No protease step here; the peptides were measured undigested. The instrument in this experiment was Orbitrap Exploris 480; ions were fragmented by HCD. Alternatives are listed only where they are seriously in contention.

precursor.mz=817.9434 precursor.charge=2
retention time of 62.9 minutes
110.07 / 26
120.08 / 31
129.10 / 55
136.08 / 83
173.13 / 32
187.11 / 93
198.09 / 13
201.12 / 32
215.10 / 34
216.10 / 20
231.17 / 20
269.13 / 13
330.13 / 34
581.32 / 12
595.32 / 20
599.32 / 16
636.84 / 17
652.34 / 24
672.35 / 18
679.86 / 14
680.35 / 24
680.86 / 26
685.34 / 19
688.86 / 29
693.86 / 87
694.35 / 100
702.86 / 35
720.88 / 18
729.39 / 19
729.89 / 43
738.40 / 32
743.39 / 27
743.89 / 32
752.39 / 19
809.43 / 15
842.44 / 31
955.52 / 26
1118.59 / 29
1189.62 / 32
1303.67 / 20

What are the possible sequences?
1) DVDIRKDLYANTVL (secure, 99%)

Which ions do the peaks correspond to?
694.35	b12-17^2+
187.11	a2
693.86	b12-18^2+
136.08	immonium Y
702.86	b12^2+
215.10	b2
330.13	b3
173.13	internal TV-28
743.89	b13-17^2+
201.12	internal TV
1189.62	b10
842.44	b7
1118.59	b9
743.39	b13-18^2+
955.52	b8
652.34	b11^2+
595.32	b10^2+
231.17	y2
216.10	internal NT
1303.67	b11
752.39	b13^2+
599.32	b5
809.43	prec-17^2+
198.09	internal NT-18

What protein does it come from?
Actin, cytoplasmic 2 (ACTG1, P63261, Homo sapiens), residues 286 to 299 (shared; other genes: 2).

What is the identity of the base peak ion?
The peak at m/z 694.35 comes from b12-17^2+, that is, the first 12 residues (DVDIRKDLYANT), charge 2+ after loss of ammonia.

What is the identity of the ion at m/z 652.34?
For m/z 652.34, the assignment is b11^2+: the first 11 residues (DVDIRKDLYAN), charge 2+.

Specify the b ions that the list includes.
b2, b3, b5, b7, b8, b9, b10, b11, b12 and b13.